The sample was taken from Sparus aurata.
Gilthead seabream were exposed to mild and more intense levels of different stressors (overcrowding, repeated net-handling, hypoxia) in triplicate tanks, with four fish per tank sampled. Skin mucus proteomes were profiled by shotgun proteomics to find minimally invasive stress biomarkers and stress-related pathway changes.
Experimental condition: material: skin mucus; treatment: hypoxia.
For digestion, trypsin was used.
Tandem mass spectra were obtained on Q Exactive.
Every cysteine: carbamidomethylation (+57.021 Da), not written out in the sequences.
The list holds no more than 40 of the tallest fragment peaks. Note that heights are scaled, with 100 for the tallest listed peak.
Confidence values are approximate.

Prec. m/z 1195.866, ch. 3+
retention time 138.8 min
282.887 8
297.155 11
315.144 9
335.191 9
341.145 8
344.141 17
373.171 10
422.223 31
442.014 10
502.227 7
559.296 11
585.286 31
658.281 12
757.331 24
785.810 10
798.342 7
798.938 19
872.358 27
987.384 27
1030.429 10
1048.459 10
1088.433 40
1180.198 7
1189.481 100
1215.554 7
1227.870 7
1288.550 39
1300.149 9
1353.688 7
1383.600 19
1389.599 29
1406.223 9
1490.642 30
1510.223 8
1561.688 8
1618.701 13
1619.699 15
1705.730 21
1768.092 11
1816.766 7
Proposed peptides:
1) VEDWQR(+0.98)TMYGLDSGIQSGATTVTTDDGDYSTSK (confidence 0.90)
Formula: C150H229N39O61S | Calculated mass: 3584.5737 Da | Bonds covered: 16 of 32 | Protein: Junction plakoglobin a (JUP, A0A671TTF4) | Species: Sparus aurata | Measured neutral mass: 3584.576 Da | Order taken from the database: V1-D3, W4-Q5, R6-Q16, G27-D28, T31-K33
Fragment annotation:
WQ internal	315.144
y3	335.191
b3	344.141
GLDS internal	373.171
y4	422.223
y5	585.286
b5	658.281
y7	757.331
b6-NH3	798.342
y8	872.358
y9	987.384
b8-NH3	1030.429
b19++	1048.459
y10	1088.433
y11	1189.481
y12	1288.550
y13	1389.599
y14	1490.642
y15	1561.688
y16	1618.701
y16 isotope	1619.699
y17	1705.730
y18-NH3	1816.766